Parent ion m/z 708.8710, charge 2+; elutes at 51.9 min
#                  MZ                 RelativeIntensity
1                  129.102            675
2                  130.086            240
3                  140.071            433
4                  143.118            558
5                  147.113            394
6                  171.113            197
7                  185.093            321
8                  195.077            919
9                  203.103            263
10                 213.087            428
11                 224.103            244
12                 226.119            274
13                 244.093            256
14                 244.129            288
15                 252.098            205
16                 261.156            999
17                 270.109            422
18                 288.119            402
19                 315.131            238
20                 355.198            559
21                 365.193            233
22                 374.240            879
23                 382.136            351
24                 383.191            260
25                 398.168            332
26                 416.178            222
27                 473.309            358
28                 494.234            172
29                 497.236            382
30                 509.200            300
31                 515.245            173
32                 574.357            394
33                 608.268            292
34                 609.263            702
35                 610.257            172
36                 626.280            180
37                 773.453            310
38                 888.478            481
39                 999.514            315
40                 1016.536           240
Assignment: ETGLQDAQTVLNK [confident]
Molecular formula: C59H101N17O23; Monoisotopic mass: 1415.7256 Da; Precursor mass error: +1.3 ppm; Share of listed intensity explained: 60%; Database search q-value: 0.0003; Species: Treponema denticola
Interpreted peaks:
  129.10 y1-H2O+
  130.09 y1-NH3+
  143.12 internal GL-CO
  147.11 y1+
  171.11 internal GL
  203.10 a2+
  213.09 b2-H2O+
  244.09 internal QD
  244.13 y2-NH3+
  261.16 y2+
  270.11 b3-H2O+
  288.12 b3+
  315.13 internal QDA
  374.24 y3+
  383.19 b4-H2O+
  416.18 internal DAQT
  473.31 y4+
  574.36 y5+
  626.28 b6-H2O+
  773.45 y7+
  888.48 y8+
  999.51 y9-NH3+
  1016.54 y9+

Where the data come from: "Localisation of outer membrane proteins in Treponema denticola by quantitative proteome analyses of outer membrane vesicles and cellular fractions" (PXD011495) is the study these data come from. This one is from Treponema denticola ATCC 35405. The sample: strain: ATCC 35405. Protease used: trypsin. How were the spectra acquired? On Q Exactive, using HCD.